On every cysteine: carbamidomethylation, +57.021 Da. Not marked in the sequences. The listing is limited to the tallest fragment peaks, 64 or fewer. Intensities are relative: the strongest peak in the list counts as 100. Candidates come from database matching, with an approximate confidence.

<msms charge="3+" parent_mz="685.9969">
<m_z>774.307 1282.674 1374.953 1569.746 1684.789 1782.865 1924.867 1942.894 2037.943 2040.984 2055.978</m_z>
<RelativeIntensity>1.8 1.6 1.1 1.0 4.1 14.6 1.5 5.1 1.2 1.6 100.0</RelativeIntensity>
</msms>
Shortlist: {"ICVNGDDAHPLWK[hydroxyisobutyryl]WMK": 0.35, "none of these": 0.65}
Fragment ions: precursor = 2055.978, y14 = 1782.865, y15 = 1942.894, b7 = 774.307, y9 = 1282.674, y15-H2O = 1924.867, y12 = 1569.746

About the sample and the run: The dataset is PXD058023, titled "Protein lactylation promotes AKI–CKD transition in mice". Sample source (organism): Mus musculus. Sample conditions: material: kidney. The digestion used trypsin. The instrument was timsTOF Pro. Where isotope peaks gave a fragment's charge, it was converted to its singly charged m/z.